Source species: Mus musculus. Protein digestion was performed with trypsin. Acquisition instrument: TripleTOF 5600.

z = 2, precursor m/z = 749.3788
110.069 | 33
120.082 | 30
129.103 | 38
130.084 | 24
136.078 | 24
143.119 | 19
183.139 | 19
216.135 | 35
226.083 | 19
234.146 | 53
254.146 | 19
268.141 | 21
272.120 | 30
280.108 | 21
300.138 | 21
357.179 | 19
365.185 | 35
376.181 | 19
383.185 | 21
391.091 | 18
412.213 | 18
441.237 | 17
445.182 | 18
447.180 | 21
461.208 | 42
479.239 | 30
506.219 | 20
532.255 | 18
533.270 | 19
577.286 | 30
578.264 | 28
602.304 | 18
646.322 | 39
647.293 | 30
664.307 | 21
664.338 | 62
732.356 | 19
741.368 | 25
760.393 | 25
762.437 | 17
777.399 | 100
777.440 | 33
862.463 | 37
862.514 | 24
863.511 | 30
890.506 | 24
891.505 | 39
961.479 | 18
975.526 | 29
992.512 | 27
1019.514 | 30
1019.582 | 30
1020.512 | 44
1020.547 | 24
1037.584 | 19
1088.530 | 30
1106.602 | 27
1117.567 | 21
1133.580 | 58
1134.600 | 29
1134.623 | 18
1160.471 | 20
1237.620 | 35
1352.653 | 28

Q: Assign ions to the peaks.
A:
y2 +SK 234.146
y3 +M 365.185
b4 577.286
b6 +SL 777.399
b7 +L 890.506
b8 +E 1019.514
b9 +N 1133.580
y1-H2O 129.103
y1-NH3 130.084
y2-H2O 216.135
b3-NH3 447.180
b5-H2O 646.322
b5-NH3 647.293
b6-NH3 760.393
immonium F 120.082

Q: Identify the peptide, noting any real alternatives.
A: RC(+57.02)FLSLLENMSK
Confidence: 0.99
Could also be: nothing close